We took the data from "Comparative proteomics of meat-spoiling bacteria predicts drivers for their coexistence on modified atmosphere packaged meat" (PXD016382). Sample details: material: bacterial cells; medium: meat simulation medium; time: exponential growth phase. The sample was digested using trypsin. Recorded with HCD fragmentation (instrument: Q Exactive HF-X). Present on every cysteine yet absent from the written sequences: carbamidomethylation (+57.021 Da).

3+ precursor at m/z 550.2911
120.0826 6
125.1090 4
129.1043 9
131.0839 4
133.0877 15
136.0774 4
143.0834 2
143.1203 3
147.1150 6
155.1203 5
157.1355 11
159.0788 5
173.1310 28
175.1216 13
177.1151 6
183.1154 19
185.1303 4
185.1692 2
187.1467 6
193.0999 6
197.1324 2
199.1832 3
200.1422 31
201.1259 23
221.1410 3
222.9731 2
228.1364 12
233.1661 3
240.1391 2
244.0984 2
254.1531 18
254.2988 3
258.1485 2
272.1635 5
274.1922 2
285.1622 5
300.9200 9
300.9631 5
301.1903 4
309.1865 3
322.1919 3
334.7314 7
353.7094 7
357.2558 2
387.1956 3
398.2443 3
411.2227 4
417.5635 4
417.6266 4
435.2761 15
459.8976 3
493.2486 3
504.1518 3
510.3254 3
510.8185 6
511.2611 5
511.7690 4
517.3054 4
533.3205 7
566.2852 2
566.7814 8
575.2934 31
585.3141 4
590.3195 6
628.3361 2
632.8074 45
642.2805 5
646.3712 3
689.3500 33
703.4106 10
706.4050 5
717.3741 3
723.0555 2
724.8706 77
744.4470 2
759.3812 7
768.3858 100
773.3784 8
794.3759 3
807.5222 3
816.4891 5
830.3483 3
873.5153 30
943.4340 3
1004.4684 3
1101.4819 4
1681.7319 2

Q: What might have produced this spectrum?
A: LSAIDQAEDRDLFR
Posterior probability: 0.99

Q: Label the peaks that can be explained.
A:
y1: 175.12
y2: 322.19
y3: 435.28
y5: 706.41
y5(2+): 353.71
y6(2+): 411.22
y8(2+): 511.26
y9(2+): 575.29
y10(2+): 632.81
y11(2+): 689.35
y12(2+): 724.87
y13(2+): 768.39
b2: 201.13
b3: 272.16
b6: 628.34
y9-H2O(2+): 566.29
y9-NH3(2+): 566.78
y13-H2O(2+): 759.38
b2-H2O: 183.12
b3-H2O: 254.15
a2: 173.13
internal SA-CO: 131.08
internal AI-CO: 157.14
internal SA: 159.08
internal AI: 185.13
internal SAID: 387.20
imm. F: 120.08

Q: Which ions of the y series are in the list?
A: y1, y2, y3, y5, y6, y8, y9, y10, y11, y12 and y13.

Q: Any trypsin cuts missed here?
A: Cleavage was missed after R10, for a total of 1.

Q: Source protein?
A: Carbamoyl phosphate synthase large chain (carB, A0A7Z8G4P0, Carnobacterium divergens), residues 120 to 133; number of other genes with the same peptide: 1.

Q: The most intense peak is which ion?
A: m/z 768.3858: y13(2+), the last 13 residues (SAIDQAEDRDLFR), charge 2+.